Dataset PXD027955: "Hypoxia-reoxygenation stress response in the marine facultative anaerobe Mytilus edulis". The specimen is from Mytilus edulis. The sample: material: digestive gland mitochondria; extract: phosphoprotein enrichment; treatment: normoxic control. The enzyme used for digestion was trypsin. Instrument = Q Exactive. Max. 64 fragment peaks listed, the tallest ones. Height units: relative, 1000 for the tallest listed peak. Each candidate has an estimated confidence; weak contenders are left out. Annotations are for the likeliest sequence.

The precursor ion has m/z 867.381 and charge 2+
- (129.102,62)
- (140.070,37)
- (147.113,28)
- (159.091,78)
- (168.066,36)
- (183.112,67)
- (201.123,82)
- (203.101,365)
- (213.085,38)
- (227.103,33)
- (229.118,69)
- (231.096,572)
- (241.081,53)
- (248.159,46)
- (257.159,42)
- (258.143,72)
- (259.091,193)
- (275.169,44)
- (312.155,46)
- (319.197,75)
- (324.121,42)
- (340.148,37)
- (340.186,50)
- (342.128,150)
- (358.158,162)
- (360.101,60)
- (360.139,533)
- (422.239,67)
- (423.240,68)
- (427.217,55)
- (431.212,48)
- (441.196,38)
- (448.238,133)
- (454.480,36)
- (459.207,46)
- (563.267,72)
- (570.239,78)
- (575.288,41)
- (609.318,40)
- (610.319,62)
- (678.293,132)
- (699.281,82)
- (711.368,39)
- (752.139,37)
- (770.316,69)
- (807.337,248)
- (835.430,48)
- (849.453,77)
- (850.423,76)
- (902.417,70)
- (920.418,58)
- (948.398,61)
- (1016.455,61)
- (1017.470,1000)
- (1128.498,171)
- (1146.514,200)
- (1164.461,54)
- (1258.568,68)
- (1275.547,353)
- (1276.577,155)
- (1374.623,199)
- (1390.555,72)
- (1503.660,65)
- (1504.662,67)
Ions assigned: y1 = 147.11; y2 = 248.16; y3 = 319.20; y4 = 448.24; y5 = 563.27; y6 = 678.29; y7 = 807.34; y8 = 920.42; y9 = 1017.47; y10 = 1146.51; y11 = 1275.55; y12 = 1374.62; y13 = 1503.66; b2 = 231.10; b3 = 360.14; b4 = 459.21; y1-H2O = 129.10; y4-NH3 = 431.21; y8-H2O = 902.42; y10-H2O = 1128.50; b2-H2O = 213.09; b3-H2O = 342.13; b4-H2O = 441.20; b5-H2O = 570.24; b6-H2O = 699.28; a2 = 203.10; internal-EV-CO = 201.12; internal-EP = 227.10; internal-EV = 229.12; internal-EE-H2O = 241.08; internal-EE = 259.09; internal-EEV-H2O = 340.15; internal-EPI = 340.19; internal-EEV = 358.16; internal-EDD = 360.10; y13 isotope = 1504.66
Hits:
* TEEVEEPIEDDEATK | 99%
Mods: none
Elemental formula: C71H112N16O34
Monoisotopic mass: 1732.7527 Da
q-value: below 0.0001
Species: Mytilus edulis
Observed mass: 1732.747 Da